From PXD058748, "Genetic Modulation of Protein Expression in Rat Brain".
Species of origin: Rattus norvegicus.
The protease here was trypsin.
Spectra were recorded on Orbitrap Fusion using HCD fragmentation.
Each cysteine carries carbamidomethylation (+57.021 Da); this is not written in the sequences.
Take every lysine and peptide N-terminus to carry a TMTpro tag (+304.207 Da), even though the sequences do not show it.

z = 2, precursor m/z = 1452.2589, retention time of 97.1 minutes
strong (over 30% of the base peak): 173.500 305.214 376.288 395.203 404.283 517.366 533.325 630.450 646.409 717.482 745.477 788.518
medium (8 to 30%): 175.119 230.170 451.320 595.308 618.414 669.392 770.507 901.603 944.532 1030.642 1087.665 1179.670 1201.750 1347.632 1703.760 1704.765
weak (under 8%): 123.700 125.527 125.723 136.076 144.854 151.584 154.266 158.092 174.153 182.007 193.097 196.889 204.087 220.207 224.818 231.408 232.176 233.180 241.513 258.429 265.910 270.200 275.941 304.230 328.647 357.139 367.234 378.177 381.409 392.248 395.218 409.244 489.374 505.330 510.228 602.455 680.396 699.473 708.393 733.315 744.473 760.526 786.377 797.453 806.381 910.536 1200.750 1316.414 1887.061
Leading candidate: VLLSAIEGIPGSDYVNANYIDGYR
Probability correct: 0.99
Elemental formula: C125[13C]7H204N30[15N]2O41
Theoretical neutral mass: 2902.5037 Da
Intensity explained: 55%
Bond coverage: 14 of 23
Taxon: Rattus norvegicus
Order not shown by the fragments: P10-D13, Y14-N18, Y19-I20, G22-Y23
Ions assigned:
175.119  y1
395.203  y3
510.228  y4
786.377  y6
1347.632  y11
1703.760  y15
404.283  b1
517.366  b2
630.450  b3
717.482  b4
788.518  b5
901.603  b6
1030.642  b7
1087.665  b8
1200.750  b9
158.092  y1-NH3
378.177  y3-NH3
699.473  b4-H2O
770.507  b5-H2O
376.288  a1
489.374  a2
602.455  a3
760.526  a5
357.139  internal-PGSD
136.076  Imm-Y
305.214  tag ion
1201.750  b9 13C
1704.765  y15 13C